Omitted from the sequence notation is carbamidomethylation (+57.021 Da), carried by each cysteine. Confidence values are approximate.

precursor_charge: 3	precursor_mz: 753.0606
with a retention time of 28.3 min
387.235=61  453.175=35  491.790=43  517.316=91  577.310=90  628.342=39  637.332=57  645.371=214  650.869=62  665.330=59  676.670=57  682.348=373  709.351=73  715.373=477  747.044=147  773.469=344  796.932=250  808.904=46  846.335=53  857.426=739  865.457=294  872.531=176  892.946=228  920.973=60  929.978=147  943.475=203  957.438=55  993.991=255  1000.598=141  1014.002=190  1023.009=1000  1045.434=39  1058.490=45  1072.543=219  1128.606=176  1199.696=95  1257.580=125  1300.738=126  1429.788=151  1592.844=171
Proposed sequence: IVGEEHYETAQQVKQTLQR
Confidence in the match: near certain
Close rivals: none
PTMs: none
Calculated monoisotopic mass: 2256.1499 Da
Share of listed intensity explained: 66%
Bonds covered: 13 of 18
Species: Arabidopsis thaliana
Order taken from the database: G3-E4, A10-Q11, T16-R19
Fragment annotation:
y6^2: 387.235
internal-GEEH: 453.175
y8-H2O^2: 491.790
y4: 517.316
y5-NH3: 628.342
a6: 637.332
y5: 645.371
y11^2: 650.869
b6: 665.330
y17^3: 682.348
precursor-H2O^3: 747.044
y6: 773.469
y13^2: 796.932
y14^2: 865.457
y7: 872.531
y15-H2O^2: 920.973
y15^2: 929.978
b8: 957.438
y8: 1000.598
y17-H2O^2: 1014.002
y17^2: 1023.009
b9: 1058.490
y18^2: 1072.543
y10: 1199.696
b11: 1257.580
y11: 1300.738
y12: 1429.788
y13: 1592.844

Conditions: Sample: Arabidopsis thaliana. Conditions of this sample: strain: Col-0; time: 2.5 weeks growth; medium: soil, 16 hour photoperiod. The peptides result from digestion with trypsin. Which instrument? Q Exactive.